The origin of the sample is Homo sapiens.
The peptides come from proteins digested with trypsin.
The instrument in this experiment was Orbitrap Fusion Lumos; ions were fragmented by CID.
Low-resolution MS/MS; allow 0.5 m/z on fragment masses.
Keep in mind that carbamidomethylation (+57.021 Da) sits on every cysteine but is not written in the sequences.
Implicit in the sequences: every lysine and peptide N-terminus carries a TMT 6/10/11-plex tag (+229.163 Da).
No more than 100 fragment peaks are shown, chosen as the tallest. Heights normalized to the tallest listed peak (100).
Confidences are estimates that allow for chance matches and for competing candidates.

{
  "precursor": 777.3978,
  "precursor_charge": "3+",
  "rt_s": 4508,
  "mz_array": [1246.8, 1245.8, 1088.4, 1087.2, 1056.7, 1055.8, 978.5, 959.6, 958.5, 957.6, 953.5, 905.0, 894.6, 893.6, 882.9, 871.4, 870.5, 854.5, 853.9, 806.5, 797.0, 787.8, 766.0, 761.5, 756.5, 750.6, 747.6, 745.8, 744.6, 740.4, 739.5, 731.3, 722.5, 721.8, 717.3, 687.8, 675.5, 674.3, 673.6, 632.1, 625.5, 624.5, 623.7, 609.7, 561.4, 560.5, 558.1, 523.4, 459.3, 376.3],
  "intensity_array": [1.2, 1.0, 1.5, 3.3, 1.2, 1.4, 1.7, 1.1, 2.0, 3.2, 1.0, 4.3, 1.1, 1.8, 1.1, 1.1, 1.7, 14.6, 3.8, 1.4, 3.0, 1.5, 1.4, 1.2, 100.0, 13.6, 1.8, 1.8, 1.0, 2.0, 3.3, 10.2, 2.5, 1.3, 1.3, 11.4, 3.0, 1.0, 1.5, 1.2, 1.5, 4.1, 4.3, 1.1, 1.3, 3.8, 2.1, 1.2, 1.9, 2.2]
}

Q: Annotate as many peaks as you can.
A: 376.3 y1 | 558.1 b9(2+) | 623.7 b10(2+) | 687.8 b11(2+) | 731.3 b12(2+) | 739.5 y4 | 740.4 y4+i | 853.9 b14(2+) | 957.6 y6 | 958.5 y6+i | 1245.8 b10

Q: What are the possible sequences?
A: GRPMVISSGMQSMDTM[Oxidation]K
Posterior probability: 99%